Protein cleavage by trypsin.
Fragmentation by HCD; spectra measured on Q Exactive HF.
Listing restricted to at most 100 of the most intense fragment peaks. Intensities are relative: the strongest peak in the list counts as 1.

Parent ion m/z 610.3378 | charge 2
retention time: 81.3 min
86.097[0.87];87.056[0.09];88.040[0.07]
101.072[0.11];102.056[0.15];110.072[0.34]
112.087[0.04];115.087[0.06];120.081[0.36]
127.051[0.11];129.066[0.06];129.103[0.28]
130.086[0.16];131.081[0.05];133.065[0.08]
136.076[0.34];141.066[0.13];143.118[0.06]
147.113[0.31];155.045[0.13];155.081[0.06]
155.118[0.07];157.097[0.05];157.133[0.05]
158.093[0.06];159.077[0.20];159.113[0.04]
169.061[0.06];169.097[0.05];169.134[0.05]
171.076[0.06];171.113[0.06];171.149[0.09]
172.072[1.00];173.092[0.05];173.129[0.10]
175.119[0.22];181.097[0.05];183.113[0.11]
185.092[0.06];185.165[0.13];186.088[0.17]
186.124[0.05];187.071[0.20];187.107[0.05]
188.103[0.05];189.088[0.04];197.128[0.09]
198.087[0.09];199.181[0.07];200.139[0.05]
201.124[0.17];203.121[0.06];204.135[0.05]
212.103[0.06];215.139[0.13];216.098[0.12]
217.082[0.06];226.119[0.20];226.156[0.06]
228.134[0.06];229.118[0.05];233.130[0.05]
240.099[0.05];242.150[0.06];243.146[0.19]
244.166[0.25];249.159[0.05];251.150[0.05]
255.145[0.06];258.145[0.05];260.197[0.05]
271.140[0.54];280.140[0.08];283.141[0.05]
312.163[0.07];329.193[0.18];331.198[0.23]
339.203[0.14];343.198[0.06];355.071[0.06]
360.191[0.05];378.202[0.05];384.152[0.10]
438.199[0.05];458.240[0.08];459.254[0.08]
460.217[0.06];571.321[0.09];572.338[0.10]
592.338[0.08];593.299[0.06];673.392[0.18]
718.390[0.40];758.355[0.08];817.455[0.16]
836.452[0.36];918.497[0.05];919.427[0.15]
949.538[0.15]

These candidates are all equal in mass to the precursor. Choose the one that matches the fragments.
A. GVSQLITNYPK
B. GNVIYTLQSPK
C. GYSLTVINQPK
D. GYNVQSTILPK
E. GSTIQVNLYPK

Choice B, GNVIYTLQSPK. The counts of b and y ions that match are 3 for A, 10 for B, 2 for C, 2 for D and 2 for E.

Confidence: 0.99
What each peak is:
  172.072 b2+
  86.097 L/I immonium
  271.140 b3+
  836.452 y7+
  136.076 Y immonium
  147.113 y1+
  129.103 y1-H2O+
  244.166 y2+
  331.198 y3+
  243.146 a3+
  673.392 y6+
  130.086 y1-NH3+
  949.538 y8+
  155.045 b2-NH3+
  101.072 Q immonium
  572.338 y5+
  87.056 N immonium
  459.254 y4+
  343.198 internal TLQ
  226.156 y2-H2O+
  360.191 internal IYT-H2O
  378.202 internal IYT